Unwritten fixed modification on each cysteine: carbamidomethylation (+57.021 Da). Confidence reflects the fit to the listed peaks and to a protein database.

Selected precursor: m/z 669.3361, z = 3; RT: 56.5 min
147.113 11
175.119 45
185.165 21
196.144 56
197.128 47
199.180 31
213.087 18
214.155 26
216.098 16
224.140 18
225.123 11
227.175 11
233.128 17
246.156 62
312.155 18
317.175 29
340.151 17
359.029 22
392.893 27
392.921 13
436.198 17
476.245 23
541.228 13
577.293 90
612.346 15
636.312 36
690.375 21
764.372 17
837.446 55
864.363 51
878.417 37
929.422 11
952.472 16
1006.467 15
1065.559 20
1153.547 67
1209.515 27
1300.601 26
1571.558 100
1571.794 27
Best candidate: NTTISELIQQNQSLTCR (90%)
PTMs: only the fixed ones; Matched intensity: 15%; Cleavages seen: 7 of 16; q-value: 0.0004; Protein match: Putative rab6-interacting protein 2 (ERC protein 1) (A0A3Q0KGI4); Organism: Schistosoma mansoni; Stretches of unproven order: N1-T2, T3-Q9, S13-L14, T15-C16
Labelled peaks: 175.12 -> y1, 436.20 -> y3, 636.31 -> y5, 764.37 -> y6, 878.42 -> y7, 1006.47 -> y8, 216.10 -> b2

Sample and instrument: The biological source of the sample is Schistosoma mansoni. The sample: material: esophageal fragment; time: adult, 45 days after mouse infection. Digested with trypsin.